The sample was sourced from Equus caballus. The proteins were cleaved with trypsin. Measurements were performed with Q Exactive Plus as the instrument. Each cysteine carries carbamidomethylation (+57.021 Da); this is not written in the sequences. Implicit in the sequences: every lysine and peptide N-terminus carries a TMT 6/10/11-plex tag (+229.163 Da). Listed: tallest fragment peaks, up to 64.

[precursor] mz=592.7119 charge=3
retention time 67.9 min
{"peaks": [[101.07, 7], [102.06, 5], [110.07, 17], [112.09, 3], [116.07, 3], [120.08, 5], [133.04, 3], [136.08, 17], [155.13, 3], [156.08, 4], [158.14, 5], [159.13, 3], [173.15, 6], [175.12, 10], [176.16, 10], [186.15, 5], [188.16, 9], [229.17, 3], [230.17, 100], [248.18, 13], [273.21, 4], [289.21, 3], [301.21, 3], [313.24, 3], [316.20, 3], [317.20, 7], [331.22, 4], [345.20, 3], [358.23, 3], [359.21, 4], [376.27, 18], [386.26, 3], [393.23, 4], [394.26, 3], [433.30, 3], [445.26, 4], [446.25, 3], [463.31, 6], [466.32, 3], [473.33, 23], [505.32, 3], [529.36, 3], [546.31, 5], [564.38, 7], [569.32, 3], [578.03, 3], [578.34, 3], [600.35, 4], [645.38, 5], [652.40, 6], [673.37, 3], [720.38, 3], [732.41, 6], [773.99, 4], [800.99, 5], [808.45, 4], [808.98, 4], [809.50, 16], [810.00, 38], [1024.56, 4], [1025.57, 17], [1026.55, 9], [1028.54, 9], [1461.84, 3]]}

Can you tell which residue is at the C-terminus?
K = lysine.

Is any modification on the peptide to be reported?
None to report.

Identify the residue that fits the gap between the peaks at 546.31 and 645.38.
Gap of 99.07 observed, consistent with residue mass 99.07 for valine (V).

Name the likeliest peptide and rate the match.
SQTVSITKPK
Probability: 0.99

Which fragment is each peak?
101.07 [immonium Q] | 230.17 [tag ion] | 289.21 [a1] | 317.20 [b1] | 376.27 [y1] | 445.26 [b2] | 466.32 [y4^2] | 473.33 [y2] | 546.31 [b3] | 645.38 [b4] | 652.40 [b8^2] | 732.41 [b5]

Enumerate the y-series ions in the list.
y1, y2 and y4.